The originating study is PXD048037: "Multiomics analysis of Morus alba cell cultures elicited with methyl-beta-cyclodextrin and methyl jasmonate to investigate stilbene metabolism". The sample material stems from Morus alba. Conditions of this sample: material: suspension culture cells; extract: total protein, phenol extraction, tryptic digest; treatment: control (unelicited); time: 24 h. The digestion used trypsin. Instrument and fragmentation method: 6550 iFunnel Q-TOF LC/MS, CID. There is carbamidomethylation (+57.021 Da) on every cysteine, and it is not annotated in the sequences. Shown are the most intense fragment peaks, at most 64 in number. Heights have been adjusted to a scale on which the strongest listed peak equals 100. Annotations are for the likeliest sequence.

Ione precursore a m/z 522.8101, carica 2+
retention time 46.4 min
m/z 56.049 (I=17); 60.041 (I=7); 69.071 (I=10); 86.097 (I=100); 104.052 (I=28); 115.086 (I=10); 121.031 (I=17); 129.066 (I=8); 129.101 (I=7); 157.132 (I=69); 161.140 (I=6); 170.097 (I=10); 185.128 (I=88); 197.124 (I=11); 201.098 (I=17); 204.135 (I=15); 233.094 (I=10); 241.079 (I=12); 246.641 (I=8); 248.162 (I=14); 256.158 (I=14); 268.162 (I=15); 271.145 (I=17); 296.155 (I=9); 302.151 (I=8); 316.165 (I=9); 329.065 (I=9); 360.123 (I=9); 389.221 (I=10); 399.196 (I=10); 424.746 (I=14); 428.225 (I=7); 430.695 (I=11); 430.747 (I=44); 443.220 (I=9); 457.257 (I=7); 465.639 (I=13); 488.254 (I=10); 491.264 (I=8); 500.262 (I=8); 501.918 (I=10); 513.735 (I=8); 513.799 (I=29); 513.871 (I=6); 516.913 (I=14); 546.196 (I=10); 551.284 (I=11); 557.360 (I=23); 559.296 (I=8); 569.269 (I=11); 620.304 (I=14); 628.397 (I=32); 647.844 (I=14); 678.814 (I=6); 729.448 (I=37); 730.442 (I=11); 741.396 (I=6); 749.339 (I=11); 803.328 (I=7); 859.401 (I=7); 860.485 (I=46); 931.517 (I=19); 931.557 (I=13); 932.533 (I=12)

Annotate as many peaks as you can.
{"248.16": "y(2)", "557.36": "y(5)", "628.40": "y(6)", "729.45": "y(7)", "860.49": "y(8)", "430.75": "y(8)^2", "931.52": "y(9)", "185.13": "b(2)", "316.17": "b(3)", "488.25": "b(5)", "129.10": "y(1)-18", "457.26": "y(9)-18^2", "399.20": "b(4)-18", "157.13": "a(2)", "513.80": "p-18^2", "233.09": "internal-MT", "268.16": "internal-APV", "86.10": "immonium L/I", "104.05": "immonium M"}

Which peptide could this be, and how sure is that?
IAMTAPVITK
Confidence: 0.99